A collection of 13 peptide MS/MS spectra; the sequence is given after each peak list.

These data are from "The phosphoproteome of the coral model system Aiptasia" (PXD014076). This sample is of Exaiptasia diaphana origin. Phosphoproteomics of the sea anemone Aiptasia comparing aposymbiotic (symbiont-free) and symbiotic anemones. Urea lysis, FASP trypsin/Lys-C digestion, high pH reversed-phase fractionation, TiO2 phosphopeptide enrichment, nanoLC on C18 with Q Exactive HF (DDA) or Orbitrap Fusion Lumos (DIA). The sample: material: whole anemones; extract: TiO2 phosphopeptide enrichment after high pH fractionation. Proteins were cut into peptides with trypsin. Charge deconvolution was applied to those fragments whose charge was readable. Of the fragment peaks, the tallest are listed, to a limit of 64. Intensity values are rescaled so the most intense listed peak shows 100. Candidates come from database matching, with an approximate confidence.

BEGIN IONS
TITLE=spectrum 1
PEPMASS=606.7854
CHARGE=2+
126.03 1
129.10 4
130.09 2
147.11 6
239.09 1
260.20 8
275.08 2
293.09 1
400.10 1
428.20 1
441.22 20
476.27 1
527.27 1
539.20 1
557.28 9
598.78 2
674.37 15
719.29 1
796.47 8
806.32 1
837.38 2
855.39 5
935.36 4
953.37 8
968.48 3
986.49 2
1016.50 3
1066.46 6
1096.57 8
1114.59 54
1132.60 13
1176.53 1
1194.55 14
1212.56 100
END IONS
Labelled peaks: 147.11 -> y1, 260.20 -> y2, 476.27 -> y4, 674.37 -> y6, 539.20 -> b4, 953.37 -> b8, 1066.46 -> b9, 129.10 -> y1-H2O, 130.09 -> y1-NH3, 441.22 -> b4-H3PO4, 719.29 -> b6-H2O, 806.32 -> b7-H2O, 855.39 -> b8-H3PO4, 935.36 -> b8-H2O, 428.20 -> b8-H3PO4++, 968.48 -> b9-H3PO4, 1212.56 -> prec
Leading candidate: RS[Phospho]NTPTSELK
How sure: high, 85%
From protein: Agenet-like domain-containing protein (A0A913Y3G9) | Position in protein: 471-480

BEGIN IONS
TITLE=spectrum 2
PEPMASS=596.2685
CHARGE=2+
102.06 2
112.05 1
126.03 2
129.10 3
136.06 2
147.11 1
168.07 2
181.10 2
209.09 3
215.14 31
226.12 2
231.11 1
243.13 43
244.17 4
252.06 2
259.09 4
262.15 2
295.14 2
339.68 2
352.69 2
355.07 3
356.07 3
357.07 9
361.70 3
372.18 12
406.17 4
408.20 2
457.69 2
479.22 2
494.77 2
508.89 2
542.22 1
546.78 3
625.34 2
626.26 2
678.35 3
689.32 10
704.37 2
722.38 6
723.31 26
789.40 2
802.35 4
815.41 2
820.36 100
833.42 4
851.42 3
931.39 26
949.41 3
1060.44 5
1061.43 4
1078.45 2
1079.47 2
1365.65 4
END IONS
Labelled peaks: 147.11 -> y1, 244.17 -> y2, 723.31 -> y6, 820.36 -> y7, 949.41 -> y8, 1078.45 -> y9, 243.13 -> b2, 372.18 -> b3, 129.10 -> y1-H2O, 722.38 -> y7-H3PO4, 802.35 -> y7-H2O, 361.70 -> y7-H3PO4++, 851.42 -> y8-H3PO4, 931.39 -> y8-H2O, 1060.44 -> y9-H2O, 215.14 -> a2, 259.09 -> internal EE, 102.06 -> immonium E, 1061.43 -> y9-H2O isotope
Leading candidate: IEEPPNTS[Phospho]PK
How sure: high, 85%
Next best: IEEPPNT[Phospho]SPK - very low, 15%
The site of the modification is ambiguous.
From protein: Nuclear pore complex protein Nup160 (A0A913X005) | Position in protein: 389-398

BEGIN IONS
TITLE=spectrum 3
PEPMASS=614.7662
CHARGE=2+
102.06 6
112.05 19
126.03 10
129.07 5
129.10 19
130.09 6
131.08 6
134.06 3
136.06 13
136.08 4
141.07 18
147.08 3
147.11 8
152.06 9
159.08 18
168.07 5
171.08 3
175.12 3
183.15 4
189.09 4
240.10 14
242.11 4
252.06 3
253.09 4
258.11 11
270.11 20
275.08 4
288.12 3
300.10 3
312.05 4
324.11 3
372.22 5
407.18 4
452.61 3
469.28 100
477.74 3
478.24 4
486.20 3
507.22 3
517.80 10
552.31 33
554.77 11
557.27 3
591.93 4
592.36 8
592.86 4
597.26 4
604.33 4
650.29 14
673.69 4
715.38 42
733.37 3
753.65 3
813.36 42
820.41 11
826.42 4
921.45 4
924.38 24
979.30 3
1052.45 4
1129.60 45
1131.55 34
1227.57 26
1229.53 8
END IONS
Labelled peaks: 147.11 -> y1, 372.22 -> y3, 469.28 -> y4, 650.29 -> y5, 813.36 -> y6, 407.18 -> y6++, 159.08 -> b2, 288.12 -> b3, 129.10 -> y1-H2O, 130.09 -> y1-NH3, 552.31 -> y5-H3PO4, 715.38 -> y6-H3PO4, 924.38 -> y7-NH3, 1052.45 -> y8-H2O, 141.07 -> b2-H2O, 270.11 -> b3-H2O, 131.08 -> a2, 240.10 -> internal EQ-H2O, 258.11 -> internal EQ, 102.06 -> immonium E, 136.08 -> immonium Y
Leading candidate: GTEQYT[Phospho]PPQK
How sure: very high, 99%

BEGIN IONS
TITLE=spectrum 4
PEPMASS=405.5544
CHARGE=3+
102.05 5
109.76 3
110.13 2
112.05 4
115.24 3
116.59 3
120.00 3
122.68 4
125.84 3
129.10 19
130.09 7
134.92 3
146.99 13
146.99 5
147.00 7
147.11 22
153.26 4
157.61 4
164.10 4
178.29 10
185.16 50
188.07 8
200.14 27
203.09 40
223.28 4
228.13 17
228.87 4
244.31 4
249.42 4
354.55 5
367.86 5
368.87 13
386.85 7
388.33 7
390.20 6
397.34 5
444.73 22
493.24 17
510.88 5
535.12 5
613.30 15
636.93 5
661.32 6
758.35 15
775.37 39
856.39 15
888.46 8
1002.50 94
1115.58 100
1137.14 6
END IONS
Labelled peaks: 147.11 -> y1, 390.20 -> y3, 661.32 -> y5, 775.37 -> y6, 888.46 -> y7, 444.73 -> y7++, 1002.50 -> y8, 1115.58 -> y9, 129.10 -> y1-H2O, 130.09 -> y1-NH3, 758.35 -> y6-NH3, 493.24 -> y8-NH3++, 185.16 -> a2, 200.14 -> internal LN-CO, 228.13 -> internal LN, 102.05 -> immonium E
Leading candidate: VLNINRDNEK
How sure: very high, 99%
From protein: Uncharacterized protein (A0A913WUE9) | Position in protein: 261-270

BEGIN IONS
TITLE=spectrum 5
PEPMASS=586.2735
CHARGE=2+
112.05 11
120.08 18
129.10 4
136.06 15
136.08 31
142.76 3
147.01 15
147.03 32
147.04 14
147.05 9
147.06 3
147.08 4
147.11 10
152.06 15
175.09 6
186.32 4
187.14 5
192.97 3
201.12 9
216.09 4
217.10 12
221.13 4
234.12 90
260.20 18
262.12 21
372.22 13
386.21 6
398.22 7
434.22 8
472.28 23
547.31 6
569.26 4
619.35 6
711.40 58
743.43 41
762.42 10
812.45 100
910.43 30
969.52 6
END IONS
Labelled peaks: 147.11 -> y1, 260.20 -> y2, 472.28 -> y4, 910.43 -> y8, 262.12 -> b2, 129.10 -> y1-H2O, 711.40 -> y7-H3PO4, 812.45 -> y8-H3PO4, 234.12 -> a2, 120.08 -> immonium F
Leading candidate: NFTGS[Phospho]LPDLK
How sure: very high, 98%
From protein: Uncharacterized protein (A0A913WS98) | Position in protein: 11-20

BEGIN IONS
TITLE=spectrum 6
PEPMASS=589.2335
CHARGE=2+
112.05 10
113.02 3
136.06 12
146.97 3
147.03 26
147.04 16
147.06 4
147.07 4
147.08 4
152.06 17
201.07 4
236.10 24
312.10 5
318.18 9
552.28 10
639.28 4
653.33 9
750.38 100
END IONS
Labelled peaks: 318.18 -> y4, 552.28 -> y6, 653.33 -> y7, 750.38 -> y8
Leading candidate: ES[Phospho]MPTSFGGGK
How sure: high, 90%
From protein: C2 domain-containing protein (A0A913XBU8) | Position in protein: 182-192

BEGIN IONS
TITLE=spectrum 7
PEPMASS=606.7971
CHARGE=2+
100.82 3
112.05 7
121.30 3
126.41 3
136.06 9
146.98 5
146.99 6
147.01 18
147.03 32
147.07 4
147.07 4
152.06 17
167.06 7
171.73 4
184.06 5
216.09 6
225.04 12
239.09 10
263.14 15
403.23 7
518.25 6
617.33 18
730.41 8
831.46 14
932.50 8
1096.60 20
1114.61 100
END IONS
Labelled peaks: 403.23 -> y3, 518.25 -> y4, 617.33 -> y5, 730.41 -> y6, 831.46 -> y7, 932.50 -> y8
Leading candidate: S[Phospho]LTTIVDVER
How sure: very high, 98%

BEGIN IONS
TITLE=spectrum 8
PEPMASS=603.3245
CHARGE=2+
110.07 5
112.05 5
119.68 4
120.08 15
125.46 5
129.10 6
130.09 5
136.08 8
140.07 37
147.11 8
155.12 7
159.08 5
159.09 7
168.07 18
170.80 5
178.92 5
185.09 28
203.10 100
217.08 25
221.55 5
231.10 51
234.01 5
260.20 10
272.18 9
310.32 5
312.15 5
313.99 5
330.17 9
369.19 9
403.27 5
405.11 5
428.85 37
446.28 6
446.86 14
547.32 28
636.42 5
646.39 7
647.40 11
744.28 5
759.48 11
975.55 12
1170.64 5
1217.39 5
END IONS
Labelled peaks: 147.11 -> y1, 260.20 -> y2, 446.28 -> y3, 547.32 -> y4, 646.39 -> y5, 759.48 -> y6, 975.55 -> y8, 231.10 -> b2, 129.10 -> y1-H2O, 130.09 -> y1-NH3, 203.10 -> a2, 217.08 -> internal ES, 312.15 -> internal SEI-H2O, 330.17 -> internal SEI, 159.09 -> immonium W
Leading candidate: TESEIVTWLK
How sure: very high, 99%
From protein: Protein disulfide-isomerase (A0A913X8F3) | Position in protein: 118-127

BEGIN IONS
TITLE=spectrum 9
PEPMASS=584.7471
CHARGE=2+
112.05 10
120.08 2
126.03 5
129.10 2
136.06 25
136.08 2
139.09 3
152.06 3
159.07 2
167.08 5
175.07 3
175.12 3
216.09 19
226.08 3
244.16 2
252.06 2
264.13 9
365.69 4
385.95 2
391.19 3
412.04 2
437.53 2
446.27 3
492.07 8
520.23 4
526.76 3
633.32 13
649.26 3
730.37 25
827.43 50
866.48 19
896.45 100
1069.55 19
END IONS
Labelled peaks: 175.12 -> y1, 391.19 -> y3, 520.23 -> y4, 633.32 -> y5, 730.37 -> y6, 365.69 -> y6++, 827.43 -> y7, 175.07 -> b2, 649.26 -> b6, 896.45 -> y8-H3PO4
Leading candidate: SSS[Phospho]PPLESER
How sure: very high, 98%
From protein: C2H2-type domain-containing protein (A0A913XCJ4) | Position in protein: 249-258

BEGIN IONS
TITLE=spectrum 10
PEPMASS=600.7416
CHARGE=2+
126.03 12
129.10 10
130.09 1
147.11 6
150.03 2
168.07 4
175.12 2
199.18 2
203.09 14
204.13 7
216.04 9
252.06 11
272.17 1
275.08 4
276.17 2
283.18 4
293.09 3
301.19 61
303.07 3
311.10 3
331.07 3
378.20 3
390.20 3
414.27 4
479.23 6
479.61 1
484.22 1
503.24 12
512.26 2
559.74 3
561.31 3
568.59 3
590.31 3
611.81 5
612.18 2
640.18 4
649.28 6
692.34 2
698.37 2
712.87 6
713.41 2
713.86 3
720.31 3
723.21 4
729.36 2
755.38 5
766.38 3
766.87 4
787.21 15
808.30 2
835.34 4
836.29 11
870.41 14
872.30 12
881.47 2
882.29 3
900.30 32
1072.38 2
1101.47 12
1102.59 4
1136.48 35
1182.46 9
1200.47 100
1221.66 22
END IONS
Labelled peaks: 147.11 -> y1, 204.13 -> y2, 301.19 -> y3, 414.27 -> y4, 561.31 -> y5, 698.37 -> y6, 378.20 -> y7++, 870.41 -> y8, 479.23 -> y9++, 331.07 -> b2, 640.18 -> b5, 787.21 -> b6, 900.30 -> b7, 129.10 -> y1-H2O, 130.09 -> y1-NH3, 283.18 -> y3-H2O, 723.21 -> b6-CH4SO, 836.29 -> b7-CH4SO, 882.29 -> b7-H2O, 216.04 -> a1, 303.07 -> a2, 612.18 -> a5, 872.30 -> a7, 1200.47 -> prec
Leading candidate: Y[Phospho]SDGHM[Oxidation]IPGK
How sure: very high, 99%

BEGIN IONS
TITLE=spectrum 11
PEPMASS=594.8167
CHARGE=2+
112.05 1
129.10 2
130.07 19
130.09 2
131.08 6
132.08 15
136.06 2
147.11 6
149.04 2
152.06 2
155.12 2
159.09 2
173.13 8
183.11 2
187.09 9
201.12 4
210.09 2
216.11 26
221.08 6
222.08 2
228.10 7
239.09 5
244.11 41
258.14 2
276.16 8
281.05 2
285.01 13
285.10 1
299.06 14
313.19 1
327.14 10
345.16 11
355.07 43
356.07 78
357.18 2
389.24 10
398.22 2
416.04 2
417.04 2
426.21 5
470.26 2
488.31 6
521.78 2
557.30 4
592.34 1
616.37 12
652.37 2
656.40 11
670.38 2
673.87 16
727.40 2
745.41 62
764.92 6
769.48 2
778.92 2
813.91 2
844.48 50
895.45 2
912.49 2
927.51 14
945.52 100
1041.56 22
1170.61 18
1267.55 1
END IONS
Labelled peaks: 147.11 -> y1, 276.16 -> y2, 389.24 -> y3, 488.31 -> y4, 616.37 -> y5, 745.41 -> y6, 844.48 -> y7, 945.52 -> y8, 244.11 -> b2, 345.16 -> b3, 129.10 -> y1-H2O, 130.09 -> y1-NH3, 258.14 -> y2-H2O, 727.40 -> y6-H2O, 927.51 -> y8-H2O, 557.30 -> y9-H2O++, 327.14 -> b3-H2O, 426.21 -> b4-H2O, 216.11 -> a2, 173.13 -> internal TV-CO, 183.11 -> internal TV-H2O, 201.12 -> internal TV, 357.18 -> internal VEQ, 470.26 -> internal EQVL, 159.09 -> immonium W
Leading candidate: GWTVEQVLEK
How sure: very high, 99%
From protein: Elongation factor 1-alpha (A0A913XGE3) | Position in protein: 216-225

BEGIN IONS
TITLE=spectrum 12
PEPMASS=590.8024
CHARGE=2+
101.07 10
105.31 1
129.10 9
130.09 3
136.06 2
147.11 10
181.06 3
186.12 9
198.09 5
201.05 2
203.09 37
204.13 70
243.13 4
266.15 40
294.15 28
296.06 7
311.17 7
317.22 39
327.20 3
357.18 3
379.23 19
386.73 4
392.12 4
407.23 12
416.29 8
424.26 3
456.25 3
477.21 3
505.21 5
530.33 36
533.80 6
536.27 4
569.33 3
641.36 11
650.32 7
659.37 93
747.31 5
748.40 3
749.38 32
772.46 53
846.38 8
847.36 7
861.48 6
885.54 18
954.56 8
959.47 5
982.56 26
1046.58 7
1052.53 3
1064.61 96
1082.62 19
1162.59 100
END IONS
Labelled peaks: 147.11 -> y1, 204.13 -> y2, 317.22 -> y3, 416.29 -> y4, 530.33 -> y5, 659.37 -> y6, 772.46 -> y7, 386.73 -> y7++, 885.54 -> y8, 1052.53 -> y9, 296.06 -> b2, 129.10 -> y1-H2O, 130.09 -> y1-NH3, 186.12 -> y2-H2O, 641.36 -> y6-H2O, 954.56 -> y9-H3PO4, 198.09 -> b2-H3PO4, 311.17 -> b3-H3PO4, 392.12 -> b3-NH3, 424.26 -> b4-H3PO4, 505.21 -> b4-NH3, 747.31 -> b6-H2O, 846.38 -> b7-H2O, 847.36 -> b7-NH3, 959.47 -> b8-H2O, 101.07 -> a1, 243.13 -> internal LE, 327.20 -> internal NVL, 357.18 -> internal LEN, 456.25 -> internal LENV
Leading candidate: QS[Phospho]LLENVLGK
How sure: very high, 99%

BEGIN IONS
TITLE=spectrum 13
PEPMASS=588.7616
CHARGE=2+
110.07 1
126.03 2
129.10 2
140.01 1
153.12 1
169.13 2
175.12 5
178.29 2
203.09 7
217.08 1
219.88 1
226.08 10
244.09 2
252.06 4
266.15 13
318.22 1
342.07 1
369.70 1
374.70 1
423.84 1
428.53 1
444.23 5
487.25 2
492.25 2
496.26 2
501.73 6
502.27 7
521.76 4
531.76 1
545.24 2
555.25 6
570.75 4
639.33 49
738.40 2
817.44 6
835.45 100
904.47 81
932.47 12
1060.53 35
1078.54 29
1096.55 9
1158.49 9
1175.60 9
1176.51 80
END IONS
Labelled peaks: 175.12 -> y1, 502.27 -> y4, 639.33 -> y5, 738.40 -> y6, 369.70 -> y6++, 835.45 -> y7, 501.73 -> y8++, 545.24 -> y9++, 342.07 -> b3, 904.47 -> y8-H3PO4, 496.26 -> y9-H3PO4++, 244.09 -> b3-H3PO4, 1176.51 -> prec, 110.07 -> immonium H
Leading candidate: SSS[Phospho]PVHNNVR
How sure: very high, 98%
From protein: IMD domain-containing protein (A0A913X240) | Position in protein: 281-290